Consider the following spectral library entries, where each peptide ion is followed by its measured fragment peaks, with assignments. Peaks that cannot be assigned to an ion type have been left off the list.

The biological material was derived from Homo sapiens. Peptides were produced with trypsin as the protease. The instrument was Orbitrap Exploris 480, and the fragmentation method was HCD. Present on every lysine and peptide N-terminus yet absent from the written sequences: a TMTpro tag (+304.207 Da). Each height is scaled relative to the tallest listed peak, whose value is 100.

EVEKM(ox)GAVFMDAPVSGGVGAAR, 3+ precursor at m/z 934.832
mz:120.081 int:10 "immonium F"
mz:175.119 int:32 "y1"
mz:246.157 int:6 "y2"
mz:305.215 int:34 "tag ion"
mz:406.262 int:6 "a1"
mz:434.257 int:24 "b1"
mz:505.330 int:8 "a2"
mz:530.305 int:6 "y6"
mz:533.327 int:11 "b2"
mz:587.326 int:9 "y7"
mz:634.372 int:6 "a3"
mz:662.370 int:11 "b3"
mz:674.359 int:13 "y8"
mz:870.479 int:41 "y10"
mz:941.517 int:100 "y11"
mz:1056.545 int:18 "y12"
mz:1187.588 int:11 "y13"
mz:1334.652 int:18 "y14"
mz:1433.729 int:10 "y15"
mz:1561.786 int:13 "y17"
mz:1644.827 int:10 "y18-64"
Confidence: 99%

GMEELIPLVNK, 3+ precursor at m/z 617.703
mz:183.149 int:45 "internal IP-28"
mz:211.144 int:36 "internal IP"
mz:305.215 int:16 "tag ion"
mz:310.213 int:4 "internal PLV"
mz:451.320 int:26 "y1"
mz:493.276 int:13 "b2"
mz:548.336 int:6 "y2-17"
mz:565.362 int:46 "y2"
mz:622.319 int:28 "b3"
mz:664.432 int:30 "y3"
mz:723.365 int:12 "a4"
mz:751.361 int:100 "b4"
mz:777.516 int:8 "y4"
mz:836.452 int:10 "a5"
mz:864.446 int:52 "b5"
mz:874.569 int:15 "y5"
mz:977.526 int:7 "b6"
Confidence: 99%